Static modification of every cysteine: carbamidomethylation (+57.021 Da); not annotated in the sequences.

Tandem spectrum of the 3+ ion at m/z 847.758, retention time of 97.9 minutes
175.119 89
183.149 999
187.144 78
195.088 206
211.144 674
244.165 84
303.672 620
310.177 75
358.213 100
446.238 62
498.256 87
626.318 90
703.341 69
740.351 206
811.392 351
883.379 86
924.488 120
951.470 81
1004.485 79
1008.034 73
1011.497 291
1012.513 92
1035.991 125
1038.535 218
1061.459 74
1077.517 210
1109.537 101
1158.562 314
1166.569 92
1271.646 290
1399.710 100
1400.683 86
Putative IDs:
- IPIFGICM(+15.99)GHQLFSLANGASTYK (confidence 99%)
Modified residues: oxidation on M8
Formula: C115H177N29O32S2
Calculated monoisotopic mass: 2540.2556 Da
Intensity explained: 70%
Bonds covered: 13 of 22
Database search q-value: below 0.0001
Protein: Carbamoyl phosphate synthase small chain (carA, Q8DUP4)
Position in protein: 241-263
Precursor neutral mass: 2540.252 Da
Stretches of unproven order: I1-P2, G5-H10, G18-A19, S20-T21, Y22-K23
Explained peaks: 183.149 is a2, 211.144 is b2, 811.392 is y8, 1158.562 is y11, 1011.497 is y10, 1271.646 is y12, 1077.517 is y20-CH4SO^2, 195.088 is int. GH, 740.351 is y7, 1035.991 is y19^2, 924.488 is y9, 1109.537 is y20^2, 358.213 is int. PIF, 1399.710 is y13, 626.318 is y6, 498.256 is y4, 310.177 is y2

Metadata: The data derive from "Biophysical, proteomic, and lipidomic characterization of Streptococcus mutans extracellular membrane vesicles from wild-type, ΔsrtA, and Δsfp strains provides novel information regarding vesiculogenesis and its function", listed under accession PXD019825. Material from Streptococcus mutans serotype C was analysed. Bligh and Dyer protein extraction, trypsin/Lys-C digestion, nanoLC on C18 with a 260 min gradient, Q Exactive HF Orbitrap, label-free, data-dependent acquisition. Experimental condition: material: cytoplasmic membrane; medium: Terleckyj defined medium; genotype: wild type. The peptides result from digestion with trypsin. Measured on Q Exactive HF.